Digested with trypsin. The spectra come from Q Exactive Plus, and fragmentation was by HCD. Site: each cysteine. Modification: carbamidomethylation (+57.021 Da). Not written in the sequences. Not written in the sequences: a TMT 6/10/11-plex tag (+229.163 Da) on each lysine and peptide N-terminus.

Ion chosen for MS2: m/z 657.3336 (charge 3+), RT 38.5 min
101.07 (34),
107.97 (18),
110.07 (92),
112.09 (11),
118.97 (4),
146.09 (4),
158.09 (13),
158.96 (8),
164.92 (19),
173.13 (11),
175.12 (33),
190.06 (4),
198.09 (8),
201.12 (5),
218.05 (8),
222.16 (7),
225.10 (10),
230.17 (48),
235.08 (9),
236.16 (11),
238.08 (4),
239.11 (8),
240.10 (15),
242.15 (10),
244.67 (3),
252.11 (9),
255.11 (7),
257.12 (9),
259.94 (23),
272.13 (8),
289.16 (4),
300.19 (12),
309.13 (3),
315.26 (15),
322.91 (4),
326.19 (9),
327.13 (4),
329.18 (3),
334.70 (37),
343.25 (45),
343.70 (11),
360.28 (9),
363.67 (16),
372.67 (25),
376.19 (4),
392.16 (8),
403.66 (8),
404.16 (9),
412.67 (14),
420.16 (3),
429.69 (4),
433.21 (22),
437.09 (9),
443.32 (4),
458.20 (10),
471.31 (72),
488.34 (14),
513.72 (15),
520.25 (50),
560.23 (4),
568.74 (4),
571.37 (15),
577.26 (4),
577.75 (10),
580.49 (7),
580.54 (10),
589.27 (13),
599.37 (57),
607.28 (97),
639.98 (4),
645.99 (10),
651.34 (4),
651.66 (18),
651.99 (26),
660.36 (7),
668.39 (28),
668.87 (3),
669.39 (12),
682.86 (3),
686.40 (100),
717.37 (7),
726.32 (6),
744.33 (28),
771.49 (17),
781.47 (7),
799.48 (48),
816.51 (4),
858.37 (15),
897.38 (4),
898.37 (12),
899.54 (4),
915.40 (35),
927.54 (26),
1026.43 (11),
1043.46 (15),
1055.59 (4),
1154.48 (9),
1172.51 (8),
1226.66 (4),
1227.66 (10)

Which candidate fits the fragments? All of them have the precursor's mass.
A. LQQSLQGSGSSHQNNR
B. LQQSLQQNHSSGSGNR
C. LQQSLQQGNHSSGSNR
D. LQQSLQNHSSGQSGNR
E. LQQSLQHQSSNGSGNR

(C)
Matches among the b and y ions: 9 for A, 14 for B, 21 for C, 10 for D and 10 for E.

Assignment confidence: 99%
Fragment assignments: 101.07 imm(Q), 110.07 imm(H), 112.09 imm(R-17), 158.09 y1-17, 173.13 internal-SL-28, 175.12 y1, 201.12 internal-SL, 225.10 internal-HS, 230.17 intact tag, 242.15 internal-LQ, 252.11 internal-NH, 257.12 internal-QQ, 272.13 y2-17, 289.16 y2, 309.13 internal-GNH, 315.26 a1, 329.18 internal-QSL, 343.25 b1, 363.67 y7-18^2, 372.67 y7^2, 376.19 y3, 429.69 y8^2, 433.21 y4, 443.32 a2, 458.20 y9^2, 471.31 b2, 513.72 y10-17^2, 520.25 y5, 571.37 a3, 577.26 y11-18^2, 577.75 y11-17^2, 589.27 y6-18, 599.37 b3, 607.28 y6, 651.34 p-18^3, 651.66 p-17^3, 651.99 p-17^3 13C, 668.39 b4-18, 686.40 b4, 717.37 b11-17^2, 726.32 y7-18, 744.33 y7, 771.49 a5, 781.47 b5-18, 799.48 b5, 858.37 y8, 897.38 y9-18, 898.37 y9-17, 915.40 y9, 927.54 b6, 1026.43 y10-17, 1043.46 y10, 1055.59 b7, 1154.48 y11-17, 1226.66 b9